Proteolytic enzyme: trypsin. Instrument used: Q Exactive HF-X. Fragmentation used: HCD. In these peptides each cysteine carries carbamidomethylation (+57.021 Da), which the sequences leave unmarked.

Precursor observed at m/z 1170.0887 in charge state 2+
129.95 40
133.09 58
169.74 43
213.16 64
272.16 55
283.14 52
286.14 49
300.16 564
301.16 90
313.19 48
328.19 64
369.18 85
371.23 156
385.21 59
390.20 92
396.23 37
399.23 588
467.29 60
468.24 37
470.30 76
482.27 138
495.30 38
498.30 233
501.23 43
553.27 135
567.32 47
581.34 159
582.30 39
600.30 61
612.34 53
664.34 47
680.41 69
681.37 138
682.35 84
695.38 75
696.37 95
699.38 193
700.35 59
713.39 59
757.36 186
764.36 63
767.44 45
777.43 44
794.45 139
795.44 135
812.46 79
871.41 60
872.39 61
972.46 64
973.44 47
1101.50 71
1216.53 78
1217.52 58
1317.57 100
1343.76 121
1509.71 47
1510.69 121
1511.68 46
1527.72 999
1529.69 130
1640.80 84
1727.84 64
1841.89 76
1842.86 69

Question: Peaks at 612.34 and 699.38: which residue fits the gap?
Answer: The residue mass of serine (S) is 87.03, which matches the gap of 87.04.

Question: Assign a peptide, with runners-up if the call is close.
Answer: ADIVVNSLPLTDETNGFYNEK (firm, 99%)

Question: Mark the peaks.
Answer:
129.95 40 unknown
133.09 58 unknown
169.74 43 unknown
213.16 64 int IV
272.16 55 a3
283.14 52 int VNS-H2O
286.14 49 unknown
300.16 564 b3
301.16 90 int VNS
313.19 48 int VVN
328.19 64 int DIV
369.18 85 unknown
371.23 156 a4
385.21 59 unknown
390.20 92 y3
396.23 37 unknown
399.23 588 b4
467.29 60 unknown
468.24 37 unknown
470.30 76 a5
482.27 138 unknown
495.30 38 unknown
498.30 233 b5
501.23 43 unknown
553.27 135 y4
567.32 47 unknown
581.34 159 unknown
582.30 39 unknown
600.30 61 unknown
612.34 53 b6
664.34 47 unknown
680.41 69 unknown
681.37 138 b7-H2O
682.35 84 b7-NH3
695.38 75 unknown
696.37 95 unknown
699.38 193 b7
700.35 59 unknown
713.39 59 unknown
757.36 186 y6
764.36 63 y13^2+
767.44 45 unknown
777.43 44 unknown
794.45 139 b8-H2O
795.44 135 b8-NH3
812.46 79 b8
871.41 60 y7
872.39 61 unknown
972.46 64 y8
973.44 47 unknown
1101.50 71 y9
1216.53 78 y10
1217.52 58 unknown
1317.57 100 y11
1343.76 121 unknown
1509.71 47 y13-H2O
1510.69 121 y13-NH3
1511.68 46 unknown
1527.72 999 y13
1529.69 130 unknown
1640.80 84 y14
1727.84 64 y15
1841.89 76 y16
1842.86 69 unknown

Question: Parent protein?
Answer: Hydroxyacid dehydrogenase (CKN69_07155, A0A7Z8G4I7, Carnobacterium divergens), residues 192 to 212.

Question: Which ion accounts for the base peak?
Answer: Ion y13 is the peak at m/z 1527.72: the last 13 residues (PLTDETNGFYNEK), charge 1+.

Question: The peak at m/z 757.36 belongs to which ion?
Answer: mz=757.36; ion=y6; description=the last 6 residues (GFYNEK), charge 1+

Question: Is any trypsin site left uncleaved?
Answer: Zero missed sites.